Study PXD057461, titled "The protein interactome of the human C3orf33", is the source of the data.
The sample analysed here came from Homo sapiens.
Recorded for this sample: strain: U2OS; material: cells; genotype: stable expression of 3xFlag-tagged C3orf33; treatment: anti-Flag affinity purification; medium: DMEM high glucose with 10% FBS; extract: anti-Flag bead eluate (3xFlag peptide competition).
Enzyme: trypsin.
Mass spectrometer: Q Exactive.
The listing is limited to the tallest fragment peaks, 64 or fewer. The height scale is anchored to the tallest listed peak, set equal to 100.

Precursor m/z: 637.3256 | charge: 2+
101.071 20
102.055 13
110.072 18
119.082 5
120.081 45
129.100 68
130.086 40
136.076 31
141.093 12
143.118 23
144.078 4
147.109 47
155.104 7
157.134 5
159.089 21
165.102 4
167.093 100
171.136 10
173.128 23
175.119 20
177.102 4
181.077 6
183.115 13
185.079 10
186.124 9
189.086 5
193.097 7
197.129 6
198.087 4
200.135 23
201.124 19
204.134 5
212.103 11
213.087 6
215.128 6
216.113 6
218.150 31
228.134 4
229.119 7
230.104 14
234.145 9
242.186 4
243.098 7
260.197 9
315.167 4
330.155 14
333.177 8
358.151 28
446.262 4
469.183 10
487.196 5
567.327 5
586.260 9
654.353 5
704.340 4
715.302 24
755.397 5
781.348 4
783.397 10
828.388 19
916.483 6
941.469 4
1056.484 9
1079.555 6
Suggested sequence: H[Carbamidomethyl]YEVEILDAK
ID confidence: likely, 65%
Not ruled out: [Carbamidomethyl]-HYEVEILDAK [unlikely, 25%]
The doubt is over which residue is modified.
Peak annotations (top candidate):
ion	m/z
imm. E	102.055
imm. H	110.072
y1-NH3	130.086
imm. Y	136.076
a1	167.093
y2-NH3	201.124
y2	218.150
internal EV	229.119
y3-H2O	315.167
a2	330.155
y3	333.177
b2	358.151
y4	446.262
b3-H2O	469.183
b3	487.196
b4	586.260
b5	715.302
b6	828.388
y8	916.483
b7	941.469
b8	1056.484
y9	1079.555